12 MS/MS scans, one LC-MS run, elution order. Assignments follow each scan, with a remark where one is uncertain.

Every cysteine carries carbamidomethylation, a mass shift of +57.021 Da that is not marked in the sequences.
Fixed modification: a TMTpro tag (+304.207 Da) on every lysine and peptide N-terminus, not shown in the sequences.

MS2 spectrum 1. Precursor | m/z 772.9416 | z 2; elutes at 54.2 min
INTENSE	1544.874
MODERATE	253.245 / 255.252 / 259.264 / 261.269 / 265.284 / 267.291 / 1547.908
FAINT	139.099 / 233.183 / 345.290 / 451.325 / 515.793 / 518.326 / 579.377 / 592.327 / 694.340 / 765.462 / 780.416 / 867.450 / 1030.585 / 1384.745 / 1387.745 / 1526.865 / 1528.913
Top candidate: SEATSSVQK (prob. 85%)
Fragment assignments: y1 = 451.33 | y2 = 579.38 | b3 = 592.33 | b5 = 780.42 | b6 = 867.45

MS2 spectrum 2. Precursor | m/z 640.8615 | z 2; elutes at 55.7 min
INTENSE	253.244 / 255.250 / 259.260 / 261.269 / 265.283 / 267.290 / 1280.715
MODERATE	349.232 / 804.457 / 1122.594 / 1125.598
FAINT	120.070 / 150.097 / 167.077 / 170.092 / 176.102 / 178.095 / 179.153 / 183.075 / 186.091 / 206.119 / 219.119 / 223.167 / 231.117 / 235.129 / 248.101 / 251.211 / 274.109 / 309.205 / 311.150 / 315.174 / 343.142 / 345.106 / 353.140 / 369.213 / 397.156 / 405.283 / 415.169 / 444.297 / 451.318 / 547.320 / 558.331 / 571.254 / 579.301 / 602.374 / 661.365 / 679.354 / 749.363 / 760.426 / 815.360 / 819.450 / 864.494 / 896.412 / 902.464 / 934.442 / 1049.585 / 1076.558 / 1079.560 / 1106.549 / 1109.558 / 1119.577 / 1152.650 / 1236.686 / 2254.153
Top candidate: unknown

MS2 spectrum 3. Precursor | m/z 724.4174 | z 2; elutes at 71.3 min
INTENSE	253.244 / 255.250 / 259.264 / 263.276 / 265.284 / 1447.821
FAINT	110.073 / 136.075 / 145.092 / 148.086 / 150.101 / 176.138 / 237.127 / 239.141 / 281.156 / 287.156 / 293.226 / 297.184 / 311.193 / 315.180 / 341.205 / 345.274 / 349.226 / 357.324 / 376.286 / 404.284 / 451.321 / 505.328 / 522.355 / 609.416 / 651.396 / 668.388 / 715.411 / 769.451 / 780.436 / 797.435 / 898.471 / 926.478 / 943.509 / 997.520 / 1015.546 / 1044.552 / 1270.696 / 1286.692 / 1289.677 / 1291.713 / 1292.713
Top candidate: VTYEEAK (prob. 85%)
Fragment assignments: Y immonium = 136.08 | a1 = 376.29 | b1 = 404.28 | y1 = 451.32 | b2 = 505.33 | y2 = 522.36 | y3 = 651.40 | b3 = 668.39 | prec-18(2+) = 715.41 | y4 = 780.44 | b4 = 797.44 | b5 = 926.48 | y5 = 943.51 | b6 = 997.52 | y6 = 1044.55 | prec = 1447.82

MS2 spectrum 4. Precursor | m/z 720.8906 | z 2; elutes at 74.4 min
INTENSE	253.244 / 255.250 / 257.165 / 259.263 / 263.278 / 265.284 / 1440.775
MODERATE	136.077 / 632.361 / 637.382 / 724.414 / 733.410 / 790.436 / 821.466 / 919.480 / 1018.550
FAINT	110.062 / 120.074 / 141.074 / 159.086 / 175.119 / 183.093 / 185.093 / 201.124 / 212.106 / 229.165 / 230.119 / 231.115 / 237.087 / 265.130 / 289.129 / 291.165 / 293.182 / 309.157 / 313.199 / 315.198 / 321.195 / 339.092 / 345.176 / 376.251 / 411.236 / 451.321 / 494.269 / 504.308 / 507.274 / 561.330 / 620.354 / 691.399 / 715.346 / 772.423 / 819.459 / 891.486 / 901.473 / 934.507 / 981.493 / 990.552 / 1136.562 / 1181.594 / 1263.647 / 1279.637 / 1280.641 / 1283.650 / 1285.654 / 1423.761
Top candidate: SDLAQQYGVR (prob. 40%)
Fragment assignments: Y immonium = 136.08 | y1 = 175.12 | y2-17 = 257.17 | y3-18 = 313.20 | y4 = 494.27 | b2 = 507.27 | b3 = 620.35 | b4 = 691.40 | b5 = 819.46 | y8 = 934.51 | prec = 1440.78

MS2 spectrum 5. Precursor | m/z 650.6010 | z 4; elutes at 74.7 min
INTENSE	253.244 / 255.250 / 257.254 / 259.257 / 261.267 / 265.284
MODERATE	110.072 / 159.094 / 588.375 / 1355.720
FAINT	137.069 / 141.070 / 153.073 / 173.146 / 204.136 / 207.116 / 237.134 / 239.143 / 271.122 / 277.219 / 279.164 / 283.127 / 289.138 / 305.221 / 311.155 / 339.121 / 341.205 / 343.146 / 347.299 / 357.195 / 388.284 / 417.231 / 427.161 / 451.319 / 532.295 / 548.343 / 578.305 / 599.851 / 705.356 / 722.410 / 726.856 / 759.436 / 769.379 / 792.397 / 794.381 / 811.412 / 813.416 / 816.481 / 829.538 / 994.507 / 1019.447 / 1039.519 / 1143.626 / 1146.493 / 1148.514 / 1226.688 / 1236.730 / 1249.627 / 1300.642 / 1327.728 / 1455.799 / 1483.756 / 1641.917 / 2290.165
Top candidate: GTDTDKEQWNEVHK (prob. 90%)
Fragment assignments: H immonium = 110.07 | W immonium = 159.09 | y1 = 451.32 | b3 = 578.31 | y2 = 588.38 | b5 = 794.38 | y4 = 816.48 | b6 = 1226.69 | a7 = 1327.73 | b7 = 1355.72 | b8 = 1483.76

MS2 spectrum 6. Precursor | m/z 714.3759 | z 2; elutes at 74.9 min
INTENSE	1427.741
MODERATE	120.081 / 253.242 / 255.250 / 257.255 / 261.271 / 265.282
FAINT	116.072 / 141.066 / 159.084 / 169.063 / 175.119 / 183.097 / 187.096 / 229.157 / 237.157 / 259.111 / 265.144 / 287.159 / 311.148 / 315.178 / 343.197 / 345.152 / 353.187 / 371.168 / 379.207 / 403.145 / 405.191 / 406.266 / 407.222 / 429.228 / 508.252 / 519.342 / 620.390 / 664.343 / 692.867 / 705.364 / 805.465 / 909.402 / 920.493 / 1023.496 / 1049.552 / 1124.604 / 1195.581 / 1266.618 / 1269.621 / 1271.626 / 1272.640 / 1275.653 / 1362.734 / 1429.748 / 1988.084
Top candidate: TLTGQDEFGR (prob. 90%)
Fragment assignments: F immonium = 120.08 | y1 = 175.12 | y3 = 379.21 | b1 = 406.27 | y4 = 508.25 | b2 = 519.34 | b3 = 620.39 | prec-18(2+) = 705.36 | b5 = 805.47 | y8 = 909.40 | b6 = 920.49 | b7 = 1049.55 | prec = 1427.74

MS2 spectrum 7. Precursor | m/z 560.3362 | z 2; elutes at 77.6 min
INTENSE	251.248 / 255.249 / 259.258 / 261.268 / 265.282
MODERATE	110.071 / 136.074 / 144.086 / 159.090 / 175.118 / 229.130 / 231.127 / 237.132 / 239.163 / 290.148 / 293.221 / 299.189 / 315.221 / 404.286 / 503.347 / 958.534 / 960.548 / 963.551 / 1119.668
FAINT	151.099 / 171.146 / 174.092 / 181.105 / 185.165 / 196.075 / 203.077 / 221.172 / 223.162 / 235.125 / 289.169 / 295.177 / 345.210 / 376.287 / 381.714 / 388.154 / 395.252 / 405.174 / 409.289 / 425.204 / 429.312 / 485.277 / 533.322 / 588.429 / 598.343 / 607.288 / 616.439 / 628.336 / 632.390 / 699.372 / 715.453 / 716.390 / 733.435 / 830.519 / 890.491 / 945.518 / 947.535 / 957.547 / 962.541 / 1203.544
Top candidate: VVIVDDR (prob. 80%)
Fragment assignments: y1 = 175.12 | y2 = 290.15 | a1 = 376.29 | y3-17 = 388.15 | b1 = 404.29 | y3 = 405.17 | b2 = 503.35 | a3 = 588.43 | b3 = 616.44 | y6-17 = 699.37 | y6 = 716.39 | b5 = 830.52 | prec = 1119.67

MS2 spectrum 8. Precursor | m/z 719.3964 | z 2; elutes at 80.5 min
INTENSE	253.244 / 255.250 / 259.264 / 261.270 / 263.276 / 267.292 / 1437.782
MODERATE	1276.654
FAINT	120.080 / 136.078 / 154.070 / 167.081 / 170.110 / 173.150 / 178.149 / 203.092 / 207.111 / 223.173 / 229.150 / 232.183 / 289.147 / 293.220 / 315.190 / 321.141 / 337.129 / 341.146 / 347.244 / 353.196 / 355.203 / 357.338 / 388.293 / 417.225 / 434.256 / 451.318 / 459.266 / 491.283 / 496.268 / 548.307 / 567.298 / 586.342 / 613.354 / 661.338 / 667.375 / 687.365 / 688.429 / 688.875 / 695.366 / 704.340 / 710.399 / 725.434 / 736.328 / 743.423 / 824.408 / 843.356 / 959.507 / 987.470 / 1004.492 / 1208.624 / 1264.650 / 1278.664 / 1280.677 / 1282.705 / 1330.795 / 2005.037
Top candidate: EGGFEYK (prob. 75%)
Fragment assignments: F immonium = 120.08 | b1 = 434.26 | y1 = 451.32 | a4 = 667.38 | b4 = 695.37 | y3 = 743.42 | b5 = 824.41 | b6 = 987.47 | prec = 1437.78

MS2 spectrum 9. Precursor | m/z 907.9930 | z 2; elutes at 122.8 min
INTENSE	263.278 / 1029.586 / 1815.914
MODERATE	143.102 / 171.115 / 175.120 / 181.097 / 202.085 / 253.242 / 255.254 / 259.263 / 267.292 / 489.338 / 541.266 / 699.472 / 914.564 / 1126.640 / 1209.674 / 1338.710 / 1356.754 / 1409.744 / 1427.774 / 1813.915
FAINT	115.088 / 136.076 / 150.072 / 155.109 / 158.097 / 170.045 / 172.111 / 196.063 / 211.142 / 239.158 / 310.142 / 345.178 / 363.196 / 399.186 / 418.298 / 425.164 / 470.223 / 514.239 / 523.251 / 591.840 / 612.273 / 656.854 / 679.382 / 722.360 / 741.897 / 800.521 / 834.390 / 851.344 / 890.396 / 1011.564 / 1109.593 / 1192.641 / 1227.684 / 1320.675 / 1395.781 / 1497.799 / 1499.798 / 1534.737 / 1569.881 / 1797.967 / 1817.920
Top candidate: LAPITNDPTEAAAVGA (prob. 99%)
Fragment assignments: internal-PTEA = 399.19 | b1 = 418.30 | internal-PTEAA = 470.22 | b2 = 489.34 | internal-PITND = 541.27 | b4 = 699.47 | b5 = 800.52 | b6 = 914.56 | b7-18 = 1011.56 | b7 = 1029.59 | b8 = 1126.64 | b9-18 = 1209.67 | b9 = 1227.68 | b10-18 = 1338.71 | b10 = 1356.75 | b11-18 = 1409.74 | b11 = 1427.77

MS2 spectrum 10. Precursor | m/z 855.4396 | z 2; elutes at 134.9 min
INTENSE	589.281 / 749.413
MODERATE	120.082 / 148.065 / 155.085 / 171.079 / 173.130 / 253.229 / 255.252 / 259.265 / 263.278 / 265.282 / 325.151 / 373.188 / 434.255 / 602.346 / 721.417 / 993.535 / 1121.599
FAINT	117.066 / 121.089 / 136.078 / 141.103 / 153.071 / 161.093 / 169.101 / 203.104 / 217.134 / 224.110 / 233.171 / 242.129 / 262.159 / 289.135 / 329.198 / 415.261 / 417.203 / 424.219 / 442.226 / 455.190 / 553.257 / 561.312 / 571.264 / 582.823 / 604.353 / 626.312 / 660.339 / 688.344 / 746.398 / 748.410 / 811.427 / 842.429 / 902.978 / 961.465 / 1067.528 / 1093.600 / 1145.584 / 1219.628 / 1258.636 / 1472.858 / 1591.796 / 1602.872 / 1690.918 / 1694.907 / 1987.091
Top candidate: EPAFPFQPGSTVE (prob. 65%)
Fragment assignments: F immonium = 120.08 | internal-PFQ = 373.19 | b1 = 434.26 | internal-PGSTV = 442.23 | y6 = 589.28 | b3 = 602.35 | internal-PAFPFQ = 688.34 | a4 = 721.42 | b4 = 749.41 | y9 = 961.47 | b6 = 993.54 | a7 = 1093.60 | b7 = 1121.60 | b9-17 = 1258.64

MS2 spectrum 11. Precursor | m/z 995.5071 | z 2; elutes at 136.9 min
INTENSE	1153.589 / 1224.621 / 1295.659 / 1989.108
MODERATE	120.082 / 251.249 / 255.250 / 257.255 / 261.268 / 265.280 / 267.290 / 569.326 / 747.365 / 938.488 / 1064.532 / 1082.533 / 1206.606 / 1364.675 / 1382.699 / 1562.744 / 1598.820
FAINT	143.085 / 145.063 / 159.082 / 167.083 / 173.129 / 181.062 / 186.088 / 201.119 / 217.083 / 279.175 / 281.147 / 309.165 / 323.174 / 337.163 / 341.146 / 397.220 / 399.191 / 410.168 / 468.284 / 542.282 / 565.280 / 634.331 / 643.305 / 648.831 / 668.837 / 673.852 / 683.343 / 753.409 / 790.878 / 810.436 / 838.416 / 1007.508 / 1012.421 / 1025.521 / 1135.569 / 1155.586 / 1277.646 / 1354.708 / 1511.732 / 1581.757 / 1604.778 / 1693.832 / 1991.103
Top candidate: YTPSGQSGAAASESLFI (prob. 99%)
Fragment assignments: F immonium = 120.08 | internal-GQ = 186.09 | internal-SE = 217.08 | y2 = 279.18 | b1 = 468.28 | b2 = 569.33 | b4 = 753.41 | b5 = 810.44 | b6 = 938.49 | b7-18 = 1007.51 | b7 = 1025.52 | b8-18 = 1064.53 | b8 = 1082.53 | b9-18 = 1135.57 | b9 = 1153.59 | b10-18 = 1206.61 | b10 = 1224.62 | b11-18 = 1277.65 | b11 = 1295.66 | b12-18 = 1364.68 | b12 = 1382.70 | b13 = 1511.73 | b14-17 = 1581.76 | b15-18 = 1693.83

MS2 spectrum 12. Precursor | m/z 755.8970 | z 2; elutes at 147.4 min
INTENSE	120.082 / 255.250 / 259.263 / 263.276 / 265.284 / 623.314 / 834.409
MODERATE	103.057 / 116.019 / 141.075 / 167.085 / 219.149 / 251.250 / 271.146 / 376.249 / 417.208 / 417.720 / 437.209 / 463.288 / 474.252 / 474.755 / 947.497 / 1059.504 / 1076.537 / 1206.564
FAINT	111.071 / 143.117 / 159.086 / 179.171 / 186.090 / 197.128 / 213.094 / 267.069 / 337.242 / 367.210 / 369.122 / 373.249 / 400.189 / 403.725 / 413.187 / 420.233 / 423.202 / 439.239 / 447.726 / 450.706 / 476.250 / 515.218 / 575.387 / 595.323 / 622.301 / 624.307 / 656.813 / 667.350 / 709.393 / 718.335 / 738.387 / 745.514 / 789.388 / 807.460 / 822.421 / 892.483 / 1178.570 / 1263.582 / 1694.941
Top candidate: ASCPNLEFVGL (prob. 98%)
Fragment assignments: F immonium = 120.08 | b1 = 376.25 | b2 = 463.29 | a3 = 595.32 | b3 = 623.31 | b5 = 834.41 | b6 = 947.50 | b7-17 = 1059.50 | b7 = 1076.54 | b8-17 = 1206.56

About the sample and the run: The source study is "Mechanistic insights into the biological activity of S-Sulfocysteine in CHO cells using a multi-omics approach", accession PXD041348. Source organism: Cricetulus griseus. Recorded for this sample: run type: fraction series; strain: CHO-K1 GS; material: cells; extract: tryptic peptides, high pH reversed-phase fraction; fraction: fraction 2. The enzyme used for digestion was trypsin. The mass spectrometer was timsTOF Pro.